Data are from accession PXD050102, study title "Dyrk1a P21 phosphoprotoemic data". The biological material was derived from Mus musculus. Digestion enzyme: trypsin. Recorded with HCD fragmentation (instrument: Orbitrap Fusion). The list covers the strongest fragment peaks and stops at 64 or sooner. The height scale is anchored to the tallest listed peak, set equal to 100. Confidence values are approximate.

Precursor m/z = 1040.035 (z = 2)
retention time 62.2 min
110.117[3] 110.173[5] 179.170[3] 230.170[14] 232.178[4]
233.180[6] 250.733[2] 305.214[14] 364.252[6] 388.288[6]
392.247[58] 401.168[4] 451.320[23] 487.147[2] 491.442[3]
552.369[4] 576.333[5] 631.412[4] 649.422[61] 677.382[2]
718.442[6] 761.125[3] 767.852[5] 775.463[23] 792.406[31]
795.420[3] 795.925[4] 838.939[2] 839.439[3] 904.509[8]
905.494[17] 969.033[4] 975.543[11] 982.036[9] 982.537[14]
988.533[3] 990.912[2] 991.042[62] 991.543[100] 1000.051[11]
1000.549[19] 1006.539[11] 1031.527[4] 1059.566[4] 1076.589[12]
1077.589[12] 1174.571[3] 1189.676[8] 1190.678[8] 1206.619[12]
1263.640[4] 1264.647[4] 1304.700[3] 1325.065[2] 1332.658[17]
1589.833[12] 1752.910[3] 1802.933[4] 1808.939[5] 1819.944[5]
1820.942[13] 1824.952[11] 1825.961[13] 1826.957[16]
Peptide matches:
- [+304.2071]-SPSTDITAEGS[+79.9663]PTK[+304.2071] | confident
PTMs: a TMTpro tag on the N-terminus, phosphorylation on S11 and a TMTpro tag on K14
Chemical formula: C73[13C]14H146N17[15N]4O34P
Theoretical neutral mass: 2078.0430 Da
Matched intensity: 74%
Cleavages seen: 11 of 13
Protein: Potassium voltage-gated channel subfamily KQT member 5 (Kcnq5, Q9JK45)
Protein positions: 448-461
Organism: Mus musculus
Neutral mass: 2078.055 Da
Order not fixed by the main ion series: P2-S3, A8-E9
Peaks accounted for: 451.32 -> y1 +K[+304.2071], 552.37 -> y2 +T, 649.42 -> y3 +P, 1174.57 -> y8, 392.25 -> b1 +[+304.2071]-S, 576.33 -> b3 +PS, 677.38 -> b4 +T, 792.41 -> b5 +D, 905.49 -> b6 +I, 1006.54 -> b7 +T, 1206.62 -> b9 +AE, 1263.64 -> b10 +G, 631.41 -> y3-H2O, 718.44 -> y4-H3PO4, 775.46 -> y5-H3PO4, 904.51 -> y6-H3PO4, 975.54 -> y7-H3PO4, 1076.59 -> y8-H3PO4, 1189.68 -> y9-H3PO4, 1304.70 -> y10-H3PO4, 1589.83 -> y13-H3PO4, 795.42 -> y13-H3PO4²⁺, 988.53 -> b7-H2O, 1059.57 -> b8-H2O, 1332.66 -> b11-H3PO4, 364.25 -> a1, 991.04 -> p-H3PO4²⁺, 1031.53 -> p-NH3²⁺, 401.17 -> internal PSTD, 305.21 -> tag ion, 795.93 -> y13-H3PO4²⁺+i, 991.54 -> p-H3PO4²⁺+i, 1077.59 -> y8-H3PO4+i, 1190.68 -> y9-H3PO4+i, 1264.65 -> b10+i